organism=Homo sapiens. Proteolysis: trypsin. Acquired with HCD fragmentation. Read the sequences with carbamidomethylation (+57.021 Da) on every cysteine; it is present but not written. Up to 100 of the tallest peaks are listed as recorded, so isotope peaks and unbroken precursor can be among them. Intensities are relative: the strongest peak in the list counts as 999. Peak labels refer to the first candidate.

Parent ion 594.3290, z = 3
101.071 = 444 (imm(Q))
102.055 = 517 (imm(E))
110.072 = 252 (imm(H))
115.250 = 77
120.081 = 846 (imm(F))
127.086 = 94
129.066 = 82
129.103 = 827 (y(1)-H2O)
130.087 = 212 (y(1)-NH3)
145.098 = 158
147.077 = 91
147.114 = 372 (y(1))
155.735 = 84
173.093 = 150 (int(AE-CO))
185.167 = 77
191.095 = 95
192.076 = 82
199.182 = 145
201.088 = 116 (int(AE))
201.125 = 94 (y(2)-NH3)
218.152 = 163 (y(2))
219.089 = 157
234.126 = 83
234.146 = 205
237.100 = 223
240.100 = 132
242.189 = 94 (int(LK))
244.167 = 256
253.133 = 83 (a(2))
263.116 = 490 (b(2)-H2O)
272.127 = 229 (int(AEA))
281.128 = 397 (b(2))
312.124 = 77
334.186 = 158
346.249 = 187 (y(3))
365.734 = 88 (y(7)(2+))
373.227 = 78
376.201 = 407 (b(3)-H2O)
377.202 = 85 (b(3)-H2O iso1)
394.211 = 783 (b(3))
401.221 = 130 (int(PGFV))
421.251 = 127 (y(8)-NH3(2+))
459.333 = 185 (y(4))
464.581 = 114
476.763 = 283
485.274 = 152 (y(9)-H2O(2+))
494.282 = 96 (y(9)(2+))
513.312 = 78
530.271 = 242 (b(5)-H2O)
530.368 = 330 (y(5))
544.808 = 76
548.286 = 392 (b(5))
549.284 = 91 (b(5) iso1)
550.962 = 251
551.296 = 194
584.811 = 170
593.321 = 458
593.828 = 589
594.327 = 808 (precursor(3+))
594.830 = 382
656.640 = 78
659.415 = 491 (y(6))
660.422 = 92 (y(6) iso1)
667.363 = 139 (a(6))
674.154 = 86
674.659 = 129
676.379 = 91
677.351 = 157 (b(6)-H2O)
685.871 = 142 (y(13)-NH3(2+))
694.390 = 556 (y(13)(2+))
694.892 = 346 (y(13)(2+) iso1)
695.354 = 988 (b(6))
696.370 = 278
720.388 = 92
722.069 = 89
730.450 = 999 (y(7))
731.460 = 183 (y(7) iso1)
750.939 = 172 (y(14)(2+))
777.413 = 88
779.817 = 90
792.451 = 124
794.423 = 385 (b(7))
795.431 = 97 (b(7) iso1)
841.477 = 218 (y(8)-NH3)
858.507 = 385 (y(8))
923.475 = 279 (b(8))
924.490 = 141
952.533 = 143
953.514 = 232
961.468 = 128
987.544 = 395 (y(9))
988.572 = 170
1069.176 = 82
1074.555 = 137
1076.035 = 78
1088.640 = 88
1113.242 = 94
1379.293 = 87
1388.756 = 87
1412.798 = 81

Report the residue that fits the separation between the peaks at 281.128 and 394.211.
gap=113.083; residue=leucine or isoleucine (L/I); residue mass=113.084

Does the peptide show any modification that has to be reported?
Yes, it is modified: acetylation on the N-terminus.

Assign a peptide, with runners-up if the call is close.
* (ac)-THLPGFVEQAEALKAK (99%)

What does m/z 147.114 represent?
The m/z 147.114 peak is y(1), meaning the last residue (K), charge 1+.

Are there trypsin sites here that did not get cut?
1 (after K14).

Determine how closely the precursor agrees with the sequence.
Against the calculated m/z of 594.3246, the error is +7.4 ppm.